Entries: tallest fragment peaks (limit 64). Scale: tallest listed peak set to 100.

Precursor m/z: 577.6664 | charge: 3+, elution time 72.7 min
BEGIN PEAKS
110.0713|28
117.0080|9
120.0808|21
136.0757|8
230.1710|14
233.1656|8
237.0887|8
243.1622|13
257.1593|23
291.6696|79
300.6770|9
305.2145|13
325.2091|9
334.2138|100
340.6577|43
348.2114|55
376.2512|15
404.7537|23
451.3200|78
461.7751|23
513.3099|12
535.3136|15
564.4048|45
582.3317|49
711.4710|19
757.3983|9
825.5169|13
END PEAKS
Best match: [TMTpro]-AHS[Phospho]ILNFLK[TMTpro]
Probability correct: 99%
Calculated mass: 1729.9777 Da | Error: -0.2 ppm | Backbone bonds with an ion: 7 of 8 | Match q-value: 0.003 | Protein's organism: Homo sapiens | Order not fixed by the main ion series: none
Marked peaks: 110.0713 [imm. H], 120.0808 [imm. F], 257.1593 [b2^2], 291.6696 [b3-H3PO4^2], 305.2145 [intact tag], 340.6577 [b3^2], 348.2114 [b4-H3PO4^2], 376.2512 [b1], 404.7537 [b5-H3PO4^2], 451.3200 [y1], 461.7751 [b6-H3PO4^2], 513.3099 [b2], 535.3136 [b7-H3PO4^2], 564.4048 [y2], 582.3317 [b3-H3PO4], 711.4710 [y3], 825.5169 [y4]

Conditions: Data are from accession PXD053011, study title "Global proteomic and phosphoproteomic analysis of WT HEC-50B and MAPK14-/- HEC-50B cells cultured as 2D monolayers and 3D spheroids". Sample organism: Homo sapiens. Experimental condition: strain: HEC-50B; material: cells; time: 12 days culture; extract: phosphopeptides (Fe-NTA enrichment); mixed conditions: wild type and MAPK14 knockout, 2D monolayer and 3D spheroid; fraction: 4. Digest: trypsin. Peptides were fragmented with HCD and the spectra were recorded on Orbitrap Exploris 480.